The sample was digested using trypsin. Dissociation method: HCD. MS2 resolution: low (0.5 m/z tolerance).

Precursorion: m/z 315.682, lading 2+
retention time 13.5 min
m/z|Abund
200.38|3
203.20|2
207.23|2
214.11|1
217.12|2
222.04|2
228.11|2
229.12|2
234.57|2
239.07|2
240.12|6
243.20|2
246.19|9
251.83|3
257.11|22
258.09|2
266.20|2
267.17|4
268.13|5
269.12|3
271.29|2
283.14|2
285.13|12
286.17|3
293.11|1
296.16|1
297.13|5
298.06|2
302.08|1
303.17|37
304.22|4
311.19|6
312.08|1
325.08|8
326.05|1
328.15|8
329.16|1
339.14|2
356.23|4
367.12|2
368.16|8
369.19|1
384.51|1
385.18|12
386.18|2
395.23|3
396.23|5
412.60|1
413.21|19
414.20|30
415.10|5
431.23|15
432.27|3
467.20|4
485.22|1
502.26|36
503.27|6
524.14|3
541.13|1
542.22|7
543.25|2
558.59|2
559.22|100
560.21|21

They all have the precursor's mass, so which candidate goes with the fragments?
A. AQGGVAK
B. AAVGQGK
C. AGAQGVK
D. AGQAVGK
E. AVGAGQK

Option C.

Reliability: 99%
Peak annotations:
* 228.11 = y2-H2O
* 246.19 = y2
* 285.13 = y3-H2O
* 303.17 = y3
* 311.19 = b4-NH3
* 328.15 = b4
* 368.16 = b5-NH3
* 369.19 = b5-NH3 isotope
* 385.18 = b5
* 386.18 = b5 isotope
* 413.21 = y4-H2O
* 414.20 = y4-NH3
* 415.10 = y4-NH3 isotope
* 431.23 = y4
* 432.27 = y4 isotope
* 467.20 = b6-NH3
* 502.26 = y5
* 503.27 = y5 isotope
* 542.22 = y6-NH3
* 543.25 = y6-NH3 isotope
* 559.22 = y6
* 560.21 = y6 isotope